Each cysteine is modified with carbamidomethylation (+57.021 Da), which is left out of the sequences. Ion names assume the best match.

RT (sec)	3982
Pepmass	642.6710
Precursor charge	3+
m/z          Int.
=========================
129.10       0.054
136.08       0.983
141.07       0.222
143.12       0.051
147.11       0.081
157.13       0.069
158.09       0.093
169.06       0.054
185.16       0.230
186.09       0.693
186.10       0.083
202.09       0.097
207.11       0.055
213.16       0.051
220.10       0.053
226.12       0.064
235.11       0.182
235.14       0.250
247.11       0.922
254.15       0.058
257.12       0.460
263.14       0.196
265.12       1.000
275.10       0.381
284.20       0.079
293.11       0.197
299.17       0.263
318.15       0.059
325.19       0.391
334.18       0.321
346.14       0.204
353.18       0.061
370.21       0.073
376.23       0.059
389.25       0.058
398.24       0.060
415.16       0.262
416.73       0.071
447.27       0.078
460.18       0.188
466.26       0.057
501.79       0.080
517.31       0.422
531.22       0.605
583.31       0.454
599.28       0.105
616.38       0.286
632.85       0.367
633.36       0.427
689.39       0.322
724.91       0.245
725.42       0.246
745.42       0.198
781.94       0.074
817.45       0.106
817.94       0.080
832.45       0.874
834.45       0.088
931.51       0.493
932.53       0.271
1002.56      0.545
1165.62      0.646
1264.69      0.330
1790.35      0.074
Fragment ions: 147.11 -> y1; 389.25 -> y3; 517.31 -> y5; 616.38 -> y6; 745.42 -> y7; 832.45 -> y8; 416.73 -> y8++; 931.51 -> y9; 466.26 -> y9++; 1002.56 -> y10; 501.79 -> y10++; 1165.62 -> y11; 583.31 -> y11++; 1264.69 -> y12; 632.85 -> y12++; 689.39 -> y13++; 724.91 -> y14++; 781.94 -> y15++; 817.45 -> y16++; 293.11 -> b2; 129.10 -> y1-H2O; 275.10 -> b2-H2O; 346.14 -> b3-H2O; 460.18 -> b4-H2O; 531.22 -> b5-H2O; 265.12 -> a2; 158.09 -> int AN-CO; 185.16 -> int IV-CO; 186.09 -> int AN; 207.11 -> int YA-CO; 213.16 -> int IV; 235.11 -> int YA; 235.14 -> int VY-CO; 257.12 -> int ANA; 263.14 -> int VY; 284.20 -> int AIV; 299.17 -> int NAI; 334.18 -> int VYA; 370.21 -> int ANAI; 376.23 -> int IVY; 398.24 -> int NAIV; 136.08 -> immonium Y; 725.42 -> y14++ isotope
Sequence: EYANAIVYAVSEVGANKK (prob. 99%)
Calculated mass: 1924.9894 Da
Precursor error: +0.9 ppm
Intensity explained: 78%
Cleavages seen: 14 of 17
Order not fixed by the main ion series: E1-Y2, G14-A15, N16-K17

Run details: For digestion, trypsin was used. The mass spectrometer was Q Exactive Plus.